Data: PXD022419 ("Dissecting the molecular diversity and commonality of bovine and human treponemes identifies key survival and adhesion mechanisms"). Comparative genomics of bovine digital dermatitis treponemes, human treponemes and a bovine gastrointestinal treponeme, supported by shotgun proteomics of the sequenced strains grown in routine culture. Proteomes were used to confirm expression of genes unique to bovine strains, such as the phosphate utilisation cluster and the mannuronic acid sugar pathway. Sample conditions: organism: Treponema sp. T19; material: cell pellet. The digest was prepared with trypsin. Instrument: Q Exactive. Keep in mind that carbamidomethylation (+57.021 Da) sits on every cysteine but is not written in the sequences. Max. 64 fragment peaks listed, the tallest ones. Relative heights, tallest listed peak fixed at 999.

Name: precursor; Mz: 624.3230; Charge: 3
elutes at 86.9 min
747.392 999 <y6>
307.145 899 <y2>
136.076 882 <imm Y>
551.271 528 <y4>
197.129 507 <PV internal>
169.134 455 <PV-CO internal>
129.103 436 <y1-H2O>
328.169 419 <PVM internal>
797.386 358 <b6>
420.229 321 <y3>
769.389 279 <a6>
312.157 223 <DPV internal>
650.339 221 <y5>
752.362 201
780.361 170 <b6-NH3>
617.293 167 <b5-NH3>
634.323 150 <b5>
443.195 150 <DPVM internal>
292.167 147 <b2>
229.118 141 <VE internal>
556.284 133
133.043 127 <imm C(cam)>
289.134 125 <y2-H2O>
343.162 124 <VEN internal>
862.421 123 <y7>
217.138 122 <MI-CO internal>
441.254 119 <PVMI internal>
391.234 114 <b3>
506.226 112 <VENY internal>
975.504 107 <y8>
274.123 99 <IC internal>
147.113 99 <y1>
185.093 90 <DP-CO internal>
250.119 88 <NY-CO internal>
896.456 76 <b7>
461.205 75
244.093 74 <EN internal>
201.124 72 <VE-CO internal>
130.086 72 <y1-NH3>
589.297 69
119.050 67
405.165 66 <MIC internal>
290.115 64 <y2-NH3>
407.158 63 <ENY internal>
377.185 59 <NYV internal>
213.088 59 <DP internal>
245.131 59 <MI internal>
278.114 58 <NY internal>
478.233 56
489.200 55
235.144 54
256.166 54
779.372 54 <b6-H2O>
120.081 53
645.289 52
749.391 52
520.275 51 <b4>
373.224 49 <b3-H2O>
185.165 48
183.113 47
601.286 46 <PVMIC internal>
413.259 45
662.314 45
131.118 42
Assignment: YKVENYVLDPVMICK (99%)
Modified residues: only the fixed ones; Monoisotopic mass: 1869.9369 Da; Share of listed intensity explained: 90%; Cleavages seen: 13 of 14; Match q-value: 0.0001; Protein: pyridoxal kinase (HMPREF9195_00543, A0AA87THB8); Location: 97-111; Neutral mass: 1869.947 Da; Order not fixed by the main ion series: Y1-K2